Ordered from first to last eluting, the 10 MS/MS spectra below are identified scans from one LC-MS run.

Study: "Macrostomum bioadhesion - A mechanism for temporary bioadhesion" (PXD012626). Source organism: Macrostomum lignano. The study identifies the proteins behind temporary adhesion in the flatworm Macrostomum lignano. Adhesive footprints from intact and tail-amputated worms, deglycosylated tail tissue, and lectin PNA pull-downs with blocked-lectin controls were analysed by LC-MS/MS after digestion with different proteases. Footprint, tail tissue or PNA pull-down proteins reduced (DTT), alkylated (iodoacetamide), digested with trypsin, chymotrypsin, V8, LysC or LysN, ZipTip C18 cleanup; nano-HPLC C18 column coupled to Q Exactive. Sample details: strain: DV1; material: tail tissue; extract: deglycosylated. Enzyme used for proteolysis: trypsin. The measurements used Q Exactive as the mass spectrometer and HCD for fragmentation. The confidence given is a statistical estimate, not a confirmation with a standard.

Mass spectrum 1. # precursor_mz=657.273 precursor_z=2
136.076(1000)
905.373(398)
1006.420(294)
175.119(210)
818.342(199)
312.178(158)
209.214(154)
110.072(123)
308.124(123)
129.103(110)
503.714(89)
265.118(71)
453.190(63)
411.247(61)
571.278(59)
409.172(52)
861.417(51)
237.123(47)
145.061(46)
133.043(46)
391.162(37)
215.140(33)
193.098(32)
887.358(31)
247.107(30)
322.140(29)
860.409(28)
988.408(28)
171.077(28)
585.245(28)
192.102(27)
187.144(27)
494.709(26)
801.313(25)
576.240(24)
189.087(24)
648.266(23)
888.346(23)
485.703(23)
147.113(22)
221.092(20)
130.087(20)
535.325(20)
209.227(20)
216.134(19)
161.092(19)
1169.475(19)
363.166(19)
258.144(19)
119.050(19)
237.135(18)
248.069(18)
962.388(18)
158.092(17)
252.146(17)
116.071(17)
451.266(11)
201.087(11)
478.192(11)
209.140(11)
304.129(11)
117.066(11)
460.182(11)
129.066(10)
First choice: SGYTSC(+57.02)SC(+57.02)VHR 0.99
Fragment assignments:
136.076(1000) (immonium Y)
905.373(398) (y7)
1006.420(294) (y8)
175.119(210) (y1)
818.342(199) (y6)
312.178(158) (y2)
209.214(154) (unassigned)
110.072(123) (immonium H)
308.124(123) (b3)
129.103(110) (unassigned)
503.714(89) (y8^2)
265.118(71) (int. YT)
453.190(63) (y7^2)
411.247(61) (y3)
571.278(59) (y4)
409.172(52) (b4)
861.417(51) (unassigned)
237.123(47) (int. YT-CO)
145.061(46) (b2)
133.043(46) (immonium C(cam))
391.162(37) (b4-H2O)
215.140(33) (unassigned)
193.098(32) (int. GY-CO)
887.358(31) (y7-H2O)
247.107(30) (int. YT-H2O)
322.140(29) (int. GYT)
860.409(28) (unassigned)
988.408(28) (y8-H2O)
171.077(28) (int. TS-H2O)
585.245(28) (y9^2)
192.102(27) (unassigned)
187.144(27) (unassigned)
494.709(26) (y8-H2O^2)
801.313(25) (y6-NH3)
576.240(24) (y9-H2O^2)
189.087(24) (int. TS)
648.266(23) (precursor-H2O^2)
888.346(23) (y7-NH3)
485.703(23) (unassigned)
147.113(22) (unassigned)
221.092(20) (int. GY)
130.087(20) (unassigned)
535.325(20) (unassigned)
209.227(20) (unassigned)
216.134(19) (unassigned)
161.092(19) (int. TS-CO)
1169.475(19) (y9)
363.166(19) (unassigned)
258.144(19) (unassigned)
119.050(19) (unassigned)
237.135(18) (int. VH)
248.069(18) (int. SC(+57.02))
962.388(18) (unassigned)
158.092(17) (y1-NH3)
252.146(17) (unassigned)
116.071(17) (unassigned)
451.266(11) (unassigned)
201.087(11) (unassigned)
478.192(11) (b5-H2O)
209.140(11) (int. VH-CO)
304.129(11) (int. GYT-H2O)
117.066(11) (a2)
460.182(11) (unassigned)
129.066(10) (unassigned)

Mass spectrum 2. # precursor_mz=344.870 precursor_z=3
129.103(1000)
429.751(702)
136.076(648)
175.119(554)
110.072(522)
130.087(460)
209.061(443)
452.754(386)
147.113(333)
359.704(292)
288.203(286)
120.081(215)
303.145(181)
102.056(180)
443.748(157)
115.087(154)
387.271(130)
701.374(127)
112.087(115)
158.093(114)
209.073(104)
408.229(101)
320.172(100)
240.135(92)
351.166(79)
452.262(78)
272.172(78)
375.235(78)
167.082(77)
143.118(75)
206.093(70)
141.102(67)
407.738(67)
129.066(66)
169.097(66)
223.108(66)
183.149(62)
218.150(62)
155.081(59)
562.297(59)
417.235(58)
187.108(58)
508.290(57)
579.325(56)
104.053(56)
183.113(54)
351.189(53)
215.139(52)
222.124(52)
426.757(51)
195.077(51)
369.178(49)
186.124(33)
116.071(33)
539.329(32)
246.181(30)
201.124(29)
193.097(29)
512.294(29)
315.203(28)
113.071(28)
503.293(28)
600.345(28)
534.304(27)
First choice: YRLERPAK 0.99
Fragment assignments:
129.103(1000) (y1-H2O)
429.751(702) (unassigned)
136.076(648) (immonium Y)
175.119(554) (unassigned)
110.072(522) (unassigned)
130.087(460) (y1-NH3)
209.061(443) (unassigned)
452.754(386) (unassigned)
147.113(333) (y1)
359.704(292) (b5^2)
288.203(286) (unassigned)
120.081(215) (unassigned)
303.145(181) (b2-NH3)
102.056(180) (immonium E)
443.748(157) (b7^2)
115.087(154) (unassigned)
387.271(130) (unassigned)
701.374(127) (b5-NH3)
112.087(115) (immonium R-NH3)
158.093(114) (unassigned)
209.073(104) (unassigned)
408.229(101) (b6^2)
320.172(100) (b2)
240.135(92) (unassigned)
351.166(79) (unassigned)
452.262(78) (unassigned)
272.172(78) (unassigned)
375.235(78) (unassigned)
167.082(77) (unassigned)
143.118(75) (unassigned)
206.093(70) (unassigned)
141.102(67) (unassigned)
407.738(67) (unassigned)
129.066(66) (unassigned)
169.097(66) (unassigned)
223.108(66) (unassigned)
183.149(62) (unassigned)
218.150(62) (y2)
155.081(59) (unassigned)
562.297(59) (b4)
417.235(58) (unassigned)
187.108(58) (unassigned)
508.290(57) (unassigned)
579.325(56) (unassigned)
104.053(56) (unassigned)
183.113(54) (unassigned)
351.189(53) (b5-NH3^2)
215.139(52) (unassigned)
222.124(52) (unassigned)
426.757(51) (y7-NH3^2)
195.077(51) (unassigned)
369.178(49) (unassigned)
186.124(33) (unassigned)
116.071(33) (unassigned)
539.329(32) (unassigned)
246.181(30) (unassigned)
201.124(29) (y2-NH3)
193.097(29) (unassigned)
512.294(29) (unassigned)
315.203(28) (y3)
113.071(28) (unassigned)
503.293(28) (unassigned)
600.345(28) (y5)
534.304(27) (a4)

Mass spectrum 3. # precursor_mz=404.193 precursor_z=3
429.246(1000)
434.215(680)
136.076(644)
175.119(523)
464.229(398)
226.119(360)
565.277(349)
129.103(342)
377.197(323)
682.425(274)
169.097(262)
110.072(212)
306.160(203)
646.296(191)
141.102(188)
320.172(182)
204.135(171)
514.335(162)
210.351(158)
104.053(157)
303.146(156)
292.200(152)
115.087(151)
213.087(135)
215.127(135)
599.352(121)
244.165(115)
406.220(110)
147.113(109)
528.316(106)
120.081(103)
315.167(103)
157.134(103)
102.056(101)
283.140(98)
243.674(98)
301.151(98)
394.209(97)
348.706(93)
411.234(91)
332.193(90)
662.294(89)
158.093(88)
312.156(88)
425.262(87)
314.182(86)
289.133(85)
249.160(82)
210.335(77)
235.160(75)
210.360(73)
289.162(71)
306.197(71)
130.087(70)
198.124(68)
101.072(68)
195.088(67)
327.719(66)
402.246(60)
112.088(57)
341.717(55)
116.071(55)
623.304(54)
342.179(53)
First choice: YRNPDTSAMR 0.99
Fragment assignments:
429.246(1000) (unassigned)
434.215(680) (b3)
136.076(644) (immonium Y)
175.119(523) (y1)
464.229(398) (y4)
226.119(360) (unassigned)
565.277(349) (y5)
129.103(342) (unassigned)
377.197(323) (y3)
682.425(274) (unassigned)
169.097(262) (unassigned)
110.072(212) (unassigned)
306.160(203) (y2)
646.296(191) (b5)
141.102(188) (unassigned)
320.172(182) (b2)
204.135(171) (unassigned)
514.335(162) (unassigned)
210.351(158) (unassigned)
104.053(157) (immonium M)
303.146(156) (b2-NH3)
292.200(152) (unassigned)
115.087(151) (unassigned)
213.087(135) (unassigned)
215.127(135) (unassigned)
599.352(121) (unassigned)
244.165(115) (unassigned)
406.220(110) (a3)
147.113(109) (unassigned)
528.316(106) (unassigned)
120.081(103) (unassigned)
315.167(103) (unassigned)
157.134(103) (unassigned)
102.056(101) (unassigned)
283.140(98) (y5^2)
243.674(98) (unassigned)
301.151(98) (unassigned)
394.209(97) (unassigned)
348.706(93) (unassigned)
411.234(91) (unassigned)
332.193(90) (unassigned)
662.294(89) (y6-H2O)
158.093(88) (y1-NH3)
312.156(88) (unassigned)
425.262(87) (unassigned)
314.182(86) (unassigned)
289.133(85) (y2-NH3)
249.160(82) (unassigned)
210.335(77) (unassigned)
235.160(75) (unassigned)
210.360(73) (unassigned)
289.162(71) (unassigned)
306.197(71) (unassigned)
130.087(70) (unassigned)
198.124(68) (unassigned)
101.072(68) (unassigned)
195.088(67) (unassigned)
327.719(66) (unassigned)
402.246(60) (unassigned)
112.088(57) (immonium R-NH3)
341.717(55) (unassigned)
116.071(55) (unassigned)
623.304(54) (unassigned)
342.179(53) (unassigned)
Further peaks fit a co-eluting peptide: KKGSLPAVPQGK, 3+, precursor 403.92. Ions: 147.113 y1, 204.135 y2, 332.193 y3, 429.246 y4, 514.335 b5, 528.316 y5, 599.352 y6, 682.425 b7

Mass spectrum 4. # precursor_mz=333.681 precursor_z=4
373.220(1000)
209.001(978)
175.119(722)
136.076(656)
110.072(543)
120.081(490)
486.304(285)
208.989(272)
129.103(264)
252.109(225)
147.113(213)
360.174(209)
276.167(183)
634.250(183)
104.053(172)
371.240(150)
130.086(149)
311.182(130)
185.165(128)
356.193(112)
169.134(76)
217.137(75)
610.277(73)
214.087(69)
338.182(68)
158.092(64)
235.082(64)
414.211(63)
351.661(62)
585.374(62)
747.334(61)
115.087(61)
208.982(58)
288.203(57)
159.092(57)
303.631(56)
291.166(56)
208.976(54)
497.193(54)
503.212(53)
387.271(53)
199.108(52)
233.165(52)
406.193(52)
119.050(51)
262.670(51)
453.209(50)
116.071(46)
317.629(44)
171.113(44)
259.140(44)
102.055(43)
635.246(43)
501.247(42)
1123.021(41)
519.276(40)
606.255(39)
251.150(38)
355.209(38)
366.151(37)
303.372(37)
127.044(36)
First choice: IMNHNHVLPTR 0.99
Fragment assignments:
373.220(1000) (y3)
209.001(978) (unassigned)
175.119(722) (y1)
136.076(656) (unassigned)
110.072(543) (immonium H)
120.081(490) (unassigned)
486.304(285) (y4)
208.989(272) (unassigned)
129.103(264) (unassigned)
252.109(225) (unassigned)
147.113(213) (unassigned)
360.174(209) (unassigned)
276.167(183) (y2)
634.250(183) (unassigned)
104.053(172) (immonium M)
371.240(150) (unassigned)
130.086(149) (unassigned)
311.182(130) (unassigned)
185.165(128) (unassigned)
356.193(112) (y3-NH3)
169.134(76) (unassigned)
217.137(75) (a2)
610.277(73) (b5)
214.087(69) (unassigned)
338.182(68) (unassigned)
158.092(64) (y1-NH3)
235.082(64) (unassigned)
414.211(63) (unassigned)
351.661(62) (unassigned)
585.374(62) (y5)
747.334(61) (b6)
115.087(61) (unassigned)
208.982(58) (unassigned)
288.203(57) (unassigned)
159.092(57) (unassigned)
303.631(56) (unassigned)
291.166(56) (unassigned)
208.976(54) (unassigned)
497.193(54) (int. MNHN)
503.212(53) (int. NHNH)
387.271(53) (unassigned)
199.108(52) (unassigned)
233.165(52) (unassigned)
406.193(52) (unassigned)
119.050(51) (unassigned)
262.670(51) (unassigned)
453.209(50) (unassigned)
116.071(46) (unassigned)
317.629(44) (unassigned)
171.113(44) (unassigned)
259.140(44) (y2-NH3)
102.055(43) (unassigned)
635.246(43) (unassigned)
501.247(42) (unassigned)
1123.021(41) (unassigned)
519.276(40) (unassigned)
606.255(39) (unassigned)
251.150(38) (unassigned)
355.209(38) (y3-H2O)
366.151(37) (int. NHN)
303.372(37) (unassigned)
127.044(36) (unassigned)

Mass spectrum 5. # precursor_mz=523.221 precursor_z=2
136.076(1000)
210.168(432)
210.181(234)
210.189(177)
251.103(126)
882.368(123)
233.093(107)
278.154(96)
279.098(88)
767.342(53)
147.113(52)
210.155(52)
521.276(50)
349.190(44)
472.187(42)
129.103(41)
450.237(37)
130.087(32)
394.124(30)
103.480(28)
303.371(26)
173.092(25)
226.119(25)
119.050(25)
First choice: YDDMATAMK 0.99
Fragment assignments:
136.076(1000) (immonium Y)
210.168(432) (unassigned)
210.181(234) (unassigned)
210.189(177) (unassigned)
251.103(126) (a2)
882.368(123) (y8)
233.093(107) (unassigned)
278.154(96) (y2)
279.098(88) (b2)
767.342(53) (y7)
147.113(52) (y1)
210.155(52) (unassigned)
521.276(50) (y5)
349.190(44) (y3)
472.187(42) (unassigned)
129.103(41) (y1-H2O)
450.237(37) (y4)
130.087(32) (y1-NH3)
394.124(30) (b3)
103.480(28) (unassigned)
303.371(26) (unassigned)
173.092(25) (int. AT)
226.119(25) (unassigned)
119.050(25) (unassigned)

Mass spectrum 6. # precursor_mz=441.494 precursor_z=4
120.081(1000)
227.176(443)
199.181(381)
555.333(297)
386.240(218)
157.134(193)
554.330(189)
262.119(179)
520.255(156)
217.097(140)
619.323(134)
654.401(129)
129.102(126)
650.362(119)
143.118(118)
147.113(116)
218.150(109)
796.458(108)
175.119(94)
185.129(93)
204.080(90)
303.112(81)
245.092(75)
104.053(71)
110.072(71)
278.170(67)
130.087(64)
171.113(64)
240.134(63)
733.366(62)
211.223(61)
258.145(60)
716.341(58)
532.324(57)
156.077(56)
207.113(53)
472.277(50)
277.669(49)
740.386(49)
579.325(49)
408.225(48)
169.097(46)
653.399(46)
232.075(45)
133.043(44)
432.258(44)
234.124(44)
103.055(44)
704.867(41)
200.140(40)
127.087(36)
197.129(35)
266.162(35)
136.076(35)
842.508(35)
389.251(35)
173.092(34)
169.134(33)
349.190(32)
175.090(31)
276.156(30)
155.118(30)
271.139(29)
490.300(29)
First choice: VALATMDHKPINPVEK 0.90
Fragment assignments:
120.081(1000) (unassigned)
227.176(443) (unassigned)
199.181(381) (unassigned)
555.333(297) (unassigned)
386.240(218) (unassigned)
157.134(193) (unassigned)
554.330(189) (unassigned)
262.119(179) (unassigned)
520.255(156) (unassigned)
217.097(140) (unassigned)
619.323(134) (unassigned)
654.401(129) (unassigned)
129.102(126) (y1-H2O)
650.362(119) (unassigned)
143.118(118) (a2)
147.113(116) (y1)
218.150(109) (unassigned)
796.458(108) (y7)
175.119(94) (unassigned)
185.129(93) (unassigned)
204.080(90) (unassigned)
303.112(81) (unassigned)
245.092(75) (unassigned)
104.053(71) (immonium M)
110.072(71) (immonium H)
278.170(67) (unassigned)
130.087(64) (y1-NH3)
171.113(64) (b2)
240.134(63) (unassigned)
733.366(62) (unassigned)
211.223(61) (unassigned)
258.145(60) (y2-H2O)
716.341(58) (unassigned)
532.324(57) (unassigned)
156.077(56) (unassigned)
207.113(53) (unassigned)
472.277(50) (y4)
277.669(49) (unassigned)
740.386(49) (y13^2)
579.325(49) (unassigned)
408.225(48) (unassigned)
169.097(46) (unassigned)
653.399(46) (unassigned)
232.075(45) (unassigned)
133.043(44) (unassigned)
432.258(44) (unassigned)
234.124(44) (unassigned)
103.055(44) (unassigned)
704.867(41) (y12^2)
200.140(40) (unassigned)
127.087(36) (unassigned)
197.129(35) (unassigned)
266.162(35) (unassigned)
136.076(35) (unassigned)
842.508(35) (unassigned)
389.251(35) (unassigned)
173.092(34) (unassigned)
169.134(33) (unassigned)
349.190(32) (unassigned)
175.090(31) (unassigned)
276.156(30) (y2)
155.118(30) (unassigned)
271.139(29) (unassigned)
490.300(29) (unassigned)

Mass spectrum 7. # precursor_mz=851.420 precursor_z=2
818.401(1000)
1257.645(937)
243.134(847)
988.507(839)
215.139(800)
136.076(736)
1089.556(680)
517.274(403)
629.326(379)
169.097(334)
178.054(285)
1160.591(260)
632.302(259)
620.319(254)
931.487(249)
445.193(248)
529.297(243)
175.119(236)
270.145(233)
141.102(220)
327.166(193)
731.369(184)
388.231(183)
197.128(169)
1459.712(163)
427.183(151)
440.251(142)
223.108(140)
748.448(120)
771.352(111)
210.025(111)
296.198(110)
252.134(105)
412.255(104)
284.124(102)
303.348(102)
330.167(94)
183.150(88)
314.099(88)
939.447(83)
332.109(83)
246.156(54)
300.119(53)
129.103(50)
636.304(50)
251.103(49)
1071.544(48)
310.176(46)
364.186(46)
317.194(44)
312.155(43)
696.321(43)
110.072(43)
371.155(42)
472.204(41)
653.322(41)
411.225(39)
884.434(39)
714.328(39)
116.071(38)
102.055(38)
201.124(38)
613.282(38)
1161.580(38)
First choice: LESDPATGISVDEAAAR 0.99
Fragment assignments:
818.401(1000) (y8)
1257.645(937) (y13)
243.134(847) (b2)
988.507(839) (y10)
215.139(800) (a2)
136.076(736) (unassigned)
1089.556(680) (y11)
517.274(403) (y5)
629.326(379) (y13^2)
169.097(334) (int. PA)
178.054(285) (unassigned)
1160.591(260) (y12)
632.302(259) (y6)
620.319(254) (y13-H2O^2)
931.487(249) (y9)
445.193(248) (b4)
529.297(243) (unassigned)
175.119(236) (y1)
270.145(233) (int. PAT)
141.102(220) (int. PA-CO)
327.166(193) (int. PATG)
731.369(184) (y7)
388.231(183) (y4)
197.128(169) (unassigned)
1459.712(163) (y15)
427.183(151) (b4-H2O)
440.251(142) (int. PATGI)
223.108(140) (unassigned)
748.448(120) (unassigned)
771.352(111) (b8)
210.025(111) (unassigned)
296.198(110) (unassigned)
252.134(105) (int. PAT-H2O)
412.255(104) (unassigned)
284.124(102) (int. DPA)
303.348(102) (unassigned)
330.167(94) (b3)
183.150(88) (unassigned)
314.099(88) (int. ESD-H2O)
939.447(83) (unassigned)
332.109(83) (int. ESD)
246.156(54) (y2)
300.119(53) (int. SDP)
129.103(50) (unassigned)
636.304(50) (unassigned)
251.103(49) (unassigned)
1071.544(48) (y11-H2O)
310.176(46) (unassigned)
364.186(46) (unassigned)
317.194(44) (y3)
312.155(43) (b3-H2O)
696.321(43) (b7-H2O)
110.072(43) (unassigned)
371.155(42) (int. SDPA)
472.204(41) (unassigned)
653.322(41) (unassigned)
411.225(39) (unassigned)
884.434(39) (b9)
714.328(39) (b7)
116.071(38) (unassigned)
102.055(38) (immonium E)
201.124(38) (int. IS)
613.282(38) (b6)
1161.580(38) (unassigned)

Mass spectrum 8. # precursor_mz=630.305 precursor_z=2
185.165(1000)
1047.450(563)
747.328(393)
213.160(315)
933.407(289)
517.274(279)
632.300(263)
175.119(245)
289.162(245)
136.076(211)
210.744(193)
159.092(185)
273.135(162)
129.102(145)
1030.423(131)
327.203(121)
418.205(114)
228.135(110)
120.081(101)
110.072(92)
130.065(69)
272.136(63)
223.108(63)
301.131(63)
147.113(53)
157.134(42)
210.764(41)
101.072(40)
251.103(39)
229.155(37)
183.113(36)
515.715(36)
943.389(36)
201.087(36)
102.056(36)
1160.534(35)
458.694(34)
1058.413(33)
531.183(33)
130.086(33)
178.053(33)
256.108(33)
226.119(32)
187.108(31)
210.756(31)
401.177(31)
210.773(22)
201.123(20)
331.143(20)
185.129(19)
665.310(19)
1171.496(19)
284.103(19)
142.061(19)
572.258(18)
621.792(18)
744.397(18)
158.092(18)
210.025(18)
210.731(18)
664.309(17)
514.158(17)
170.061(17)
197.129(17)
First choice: VINWDDVENR 0.99
Fragment assignments:
185.165(1000) (a2)
1047.450(563) (y8)
747.328(393) (y6)
213.160(315) (b2)
933.407(289) (y7)
517.274(279) (y4)
632.300(263) (y5)
175.119(245) (y1)
289.162(245) (y2)
136.076(211) (unassigned)
210.744(193) (unassigned)
159.092(185) (immonium W)
273.135(162) (int. NW-CO)
129.102(145) (unassigned)
1030.423(131) (y8-NH3)
327.203(121) (b3)
418.205(114) (y3)
228.135(110) (int. IN)
120.081(101) (unassigned)
110.072(92) (unassigned)
130.065(69) (unassigned)
272.136(63) (y2-NH3)
223.108(63) (unassigned)
301.131(63) (int. NW)
147.113(53) (unassigned)
157.134(42) (unassigned)
210.764(41) (unassigned)
101.072(40) (unassigned)
251.103(39) (unassigned)
229.155(37) (unassigned)
183.113(36) (unassigned)
515.715(36) (y8-NH3^2)
943.389(36) (unassigned)
201.087(36) (unassigned)
102.056(36) (immonium E)
1160.534(35) (y9)
458.694(34) (y7-NH3^2)
1058.413(33) (unassigned)
531.183(33) (int. NWDD)
130.086(33) (unassigned)
178.053(33) (unassigned)
256.108(33) (unassigned)
226.119(32) (unassigned)
187.108(31) (unassigned)
210.756(31) (unassigned)
401.177(31) (y3-NH3)
210.773(22) (unassigned)
201.123(20) (unassigned)
331.143(20) (unassigned)
185.129(19) (unassigned)
665.310(19) (unassigned)
1171.496(19) (unassigned)
284.103(19) (unassigned)
142.061(19) (unassigned)
572.258(18) (y9-NH3^2)
621.792(18) (precursor-NH3^2)
744.397(18) (unassigned)
158.092(18) (y1-NH3)
210.025(18) (unassigned)
210.731(18) (unassigned)
664.309(17) (unassigned)
514.158(17) (unassigned)
170.061(17) (unassigned)
197.129(17) (unassigned)

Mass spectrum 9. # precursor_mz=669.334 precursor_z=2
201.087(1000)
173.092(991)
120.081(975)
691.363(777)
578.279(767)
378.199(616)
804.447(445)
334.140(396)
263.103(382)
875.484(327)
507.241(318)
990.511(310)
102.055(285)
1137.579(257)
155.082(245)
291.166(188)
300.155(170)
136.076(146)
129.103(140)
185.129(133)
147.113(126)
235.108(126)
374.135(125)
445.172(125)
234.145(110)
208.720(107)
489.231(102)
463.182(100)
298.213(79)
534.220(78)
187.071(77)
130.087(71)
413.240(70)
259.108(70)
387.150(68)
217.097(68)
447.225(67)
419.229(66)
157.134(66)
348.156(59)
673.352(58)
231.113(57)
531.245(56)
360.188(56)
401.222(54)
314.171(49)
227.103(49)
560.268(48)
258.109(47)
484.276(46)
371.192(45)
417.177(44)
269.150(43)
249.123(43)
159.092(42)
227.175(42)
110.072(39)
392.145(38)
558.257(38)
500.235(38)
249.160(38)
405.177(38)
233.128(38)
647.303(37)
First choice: AEFDALLAESGSK 0.99
Species: Macrostomum lignano
Fragment assignments:
201.087(1000) (b2)
173.092(991) (a2)
120.081(975) (immonium F)
691.363(777) (y7)
578.279(767) (y6)
378.199(616) (y4)
804.447(445) (y8)
334.140(396) (int. FDA)
263.103(382) (int. FD)
875.484(327) (y9)
507.241(318) (y5)
990.511(310) (y10)
102.055(285) (immonium E)
1137.579(257) (y11)
155.082(245) (unassigned)
291.166(188) (y3)
300.155(170) (int. DAL)
136.076(146) (unassigned)
129.103(140) (y1-H2O)
185.129(133) (int. AL)
147.113(126) (y1)
235.108(126) (int. FD-CO)
374.135(125) (int. EFD-H2O)
445.172(125) (b4-H2O)
234.145(110) (y2)
208.720(107) (unassigned)
489.231(102) (y5-H2O)
463.182(100) (b4)
298.213(79) (int. ALL)
534.220(78) (b5)
187.071(77) (int. DA)
130.087(71) (y1-NH3)
413.240(70) (int. DALL)
259.108(70) (unassigned)
387.150(68) (unassigned)
217.097(68) (unassigned)
447.225(67) (int. FDAL)
419.229(66) (unassigned)
157.134(66) (int. AL-CO)
348.156(59) (b3)
673.352(58) (y7-H2O)
231.113(57) (unassigned)
531.245(56) (unassigned)
360.188(56) (y4-H2O)
401.222(54) (unassigned)
314.171(49) (int. LAE)
227.103(49) (unassigned)
560.268(48) (y6-H2O)
258.109(47) (unassigned)
484.276(46) (unassigned)
371.192(45) (unassigned)
417.177(44) (unassigned)
269.150(43) (unassigned)
249.123(43) (unassigned)
159.092(42) (unassigned)
227.175(42) (int. LL)
110.072(39) (unassigned)
392.145(38) (int. EFD)
558.257(38) (unassigned)
500.235(38) (unassigned)
249.160(38) (unassigned)
405.177(38) (unassigned)
233.128(38) (unassigned)
647.303(37) (b6)

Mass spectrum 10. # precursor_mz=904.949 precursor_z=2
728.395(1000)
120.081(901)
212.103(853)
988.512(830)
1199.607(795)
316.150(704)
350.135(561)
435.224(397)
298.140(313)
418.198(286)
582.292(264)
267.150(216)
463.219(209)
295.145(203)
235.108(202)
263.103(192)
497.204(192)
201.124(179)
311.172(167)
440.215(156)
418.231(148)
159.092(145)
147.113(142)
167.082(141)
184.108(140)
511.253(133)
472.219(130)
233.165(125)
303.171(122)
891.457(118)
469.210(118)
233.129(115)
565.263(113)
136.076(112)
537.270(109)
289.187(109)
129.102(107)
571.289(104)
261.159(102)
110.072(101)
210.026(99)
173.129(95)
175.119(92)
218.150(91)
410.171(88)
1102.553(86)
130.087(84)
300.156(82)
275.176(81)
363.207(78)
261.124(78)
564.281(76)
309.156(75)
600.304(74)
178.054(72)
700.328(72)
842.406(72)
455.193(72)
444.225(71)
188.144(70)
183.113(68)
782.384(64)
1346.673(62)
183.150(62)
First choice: LSDFFPNPYPNVEAAK 0.99
Fragment assignments:
728.395(1000) (y7)
120.081(901) (immonium F)
212.103(853) (int. PN)
988.512(830) (y9)
1199.607(795) (y11)
316.150(704) (b3)
350.135(561) (int. SDF)
435.224(397) (a4)
298.140(313) (b3-H2O)
418.198(286) (unassigned)
582.292(264) (int. PNVEAA)
267.150(216) (int. FF-CO)
463.219(209) (b4)
295.145(203) (int. FF)
235.108(202) (int. DF-CO)
263.103(192) (int. DF)
497.204(192) (int. SDFF)
201.124(179) (b2)
311.172(167) (int. PNV)
440.215(156) (int. PNVE)
418.231(148) (y4)
159.092(145) (unassigned)
147.113(142) (y1)
167.082(141) (unassigned)
184.108(140) (int. PN-CO)
511.253(133) (int. PNVEA)
472.219(130) (int. PNPY)
233.165(125) (unassigned)
303.171(122) (unassigned)
891.457(118) (y8)
469.210(118) (unassigned)
233.129(115) (int. PY-CO)
565.263(113) (unassigned)
136.076(112) (immonium Y)
537.270(109) (unassigned)
289.187(109) (y3)
129.102(107) (y1-H2O)
571.289(104) (int. PYPNV)
261.159(102) (unassigned)
110.072(101) (unassigned)
210.026(99) (unassigned)
173.129(95) (a2)
175.119(92) (unassigned)
218.150(91) (y2)
410.171(88) (int. DFF)
1102.553(86) (y10)
130.087(84) (y1-NH3)
300.156(82) (int. VEA)
275.176(81) (unassigned)
363.207(78) (unassigned)
261.124(78) (int. PY)
564.281(76) (unassigned)
309.156(75) (int. PNP)
600.304(74) (y11^2)
178.054(72) (unassigned)
700.328(72) (int. PYPNVE)
842.406(72) (unassigned)
455.193(72) (unassigned)
444.225(71) (unassigned)
188.144(70) (unassigned)
183.113(68) (b2-H2O)
782.384(64) (unassigned)
1346.673(62) (y12)
183.150(62) (unassigned)